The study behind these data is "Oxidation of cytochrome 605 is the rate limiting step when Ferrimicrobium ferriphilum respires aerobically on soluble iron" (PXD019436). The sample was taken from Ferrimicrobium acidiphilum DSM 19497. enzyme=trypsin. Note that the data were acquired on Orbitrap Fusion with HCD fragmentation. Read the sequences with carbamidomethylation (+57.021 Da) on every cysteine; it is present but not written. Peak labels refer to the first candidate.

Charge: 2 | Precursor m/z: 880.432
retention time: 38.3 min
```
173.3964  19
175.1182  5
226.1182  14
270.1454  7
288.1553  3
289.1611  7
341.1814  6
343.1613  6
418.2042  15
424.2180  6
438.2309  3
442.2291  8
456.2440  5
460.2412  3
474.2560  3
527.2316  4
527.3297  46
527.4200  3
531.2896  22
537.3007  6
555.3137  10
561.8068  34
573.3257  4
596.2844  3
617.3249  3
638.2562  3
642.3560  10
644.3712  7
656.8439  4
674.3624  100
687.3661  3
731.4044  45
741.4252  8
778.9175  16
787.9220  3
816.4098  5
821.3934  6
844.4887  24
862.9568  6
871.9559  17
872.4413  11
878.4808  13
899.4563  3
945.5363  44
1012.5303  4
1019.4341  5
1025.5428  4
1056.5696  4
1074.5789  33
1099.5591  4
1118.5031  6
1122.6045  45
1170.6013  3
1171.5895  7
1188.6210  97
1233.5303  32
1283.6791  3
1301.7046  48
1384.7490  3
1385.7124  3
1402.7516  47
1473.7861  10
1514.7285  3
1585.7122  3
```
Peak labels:
| m/z | ion |
|---|---|
| 175.1182 | y1 |
| 527.3297 | y5 |
| 561.8068 | y10^2+ |
| 596.2844 | internal PFHVD |
| 617.3249 | y11-NH3^2+ |
| 638.2562 | b5 |
| 642.3560 | y6 |
| 674.3624 | y12^2+ |
| 741.4252 | y7 |
| 878.4808 | y8 |
| 1019.4341 | b8 |
| 1025.5428 | y9 |
| 1118.5031 | b9 |
| 1122.6045 | y10 |
| 1233.5303 | b10 |
Sequence: [-17.0265]-QWDPQPFHVDPIAAR - almost certain, 99%
PTMs: cyclisation to pyroglutamate on the N-terminus | Calculated mass: 1758.8478 Da | Intensity explained: 34% | Backbone bonds with an ion: 8 of 14 | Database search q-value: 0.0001 | Protein: Bifunctional aldehyde dehydrogenase/enoyl-CoA hydratase (FEAC_01770, A0A0D8FY84) | Protein's organism: Ferrimicrobium acidiphilum